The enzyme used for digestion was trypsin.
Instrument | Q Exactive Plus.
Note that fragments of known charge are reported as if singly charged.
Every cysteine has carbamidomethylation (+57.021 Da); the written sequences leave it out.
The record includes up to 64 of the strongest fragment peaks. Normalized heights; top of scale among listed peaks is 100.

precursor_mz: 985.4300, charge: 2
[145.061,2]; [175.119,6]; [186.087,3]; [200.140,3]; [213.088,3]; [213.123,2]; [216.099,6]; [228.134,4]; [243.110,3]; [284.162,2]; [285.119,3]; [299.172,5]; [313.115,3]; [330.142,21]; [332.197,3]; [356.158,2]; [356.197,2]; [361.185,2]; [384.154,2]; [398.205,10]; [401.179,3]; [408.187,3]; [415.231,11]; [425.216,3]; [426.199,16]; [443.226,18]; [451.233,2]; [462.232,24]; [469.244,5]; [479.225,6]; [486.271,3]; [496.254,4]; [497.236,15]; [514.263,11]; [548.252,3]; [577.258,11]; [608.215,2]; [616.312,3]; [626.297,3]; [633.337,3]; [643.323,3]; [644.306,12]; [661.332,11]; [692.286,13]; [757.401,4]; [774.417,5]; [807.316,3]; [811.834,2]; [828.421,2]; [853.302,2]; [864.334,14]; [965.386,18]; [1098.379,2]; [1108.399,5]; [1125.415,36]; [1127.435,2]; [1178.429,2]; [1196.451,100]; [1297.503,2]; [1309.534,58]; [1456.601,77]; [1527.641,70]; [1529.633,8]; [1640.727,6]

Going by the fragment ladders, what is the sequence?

With m/z 985.4300 and charge 2+, the precursor has a neutral mass of 1968.845 Da.

y series, C-terminal residue first, counted from water plus a proton (19.018):
y1 175.119: +156.101 = R
y ion 361.185: +186.066 = a gap that fits W, or A + D, or E + G (order open)
y ion 462.232: +101.047 = T
y ion 577.258: +115.026 = D
y ion 692.286: +115.028 = D
y ion 807.316: +115.030 = D
y ion 864.334: +57.018 = G
y ion 965.386: +101.052 = T
y ion 1125.415: +160.029 = C(+57.02)
y ion 1196.451: +71.036 = A
y ion 1309.534: +113.083 = L/I
y ion 1456.601: +147.067 = F
y ion 1527.641: +71.040 = A
y ion 1640.727: +113.086 = L/I
Gap between the last y ion and the whole peptide (MH+): 329.13 = an open gap

b series read N-terminus first; origin at a proton (1.007):
b2 145.061: +144.054 = a gap that fits G + S (order open)
b3 216.099: +71.038 = A
b4 330.142: +114.043 = N
b5 443.226: +113.084 = L/I
b6 514.263: +71.037 = A
b7 661.332: +147.069 = F
b8 774.417: +113.085 = L/I

The steps fix <gap 144.054>ANLAFLACTGDDDT<gap 186.066>R, where a mass stands for residues that they leave open. L = Leu or Ile.

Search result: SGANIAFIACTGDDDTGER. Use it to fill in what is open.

- SG: calculated 144.053, observed 144.054
- GE: calculated 186.064, observed 186.066
The peptide's calculated mass is 1968.848 Da.

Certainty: secure
Ion assignments: b2 = 145.061, y1 = 175.119, AN internal = 186.087, NI-CO internal = 200.140, b3 = 216.099, NI internal = 228.134, GAN internal = 243.110, ANI internal = 299.172, b4-NH3 = 313.115, b4 = 330.142, IAF internal = 332.197, GANI internal = 356.197, y3 = 361.185, a5 = 415.231, b5-H2O = 425.216, b5-NH3 = 426.199, b5 = 443.226, y4 = 462.232, a6 = 486.271, b6-H2O = 496.254, b6-NH3 = 497.236, b6 = 514.263, y5 = 577.258, a7 = 633.337, b7-H2O = 643.323, b7-NH3 = 644.306, b7 = 661.332, y6 = 692.286, b8 = 774.417, y7 = 807.316, b9-NH3 = 828.421, y8 = 864.334, y9 = 965.386, y10 = 1125.415, y11 = 1196.451, y12 = 1309.534, y13 = 1456.601, y14 = 1527.641, y15 = 1640.727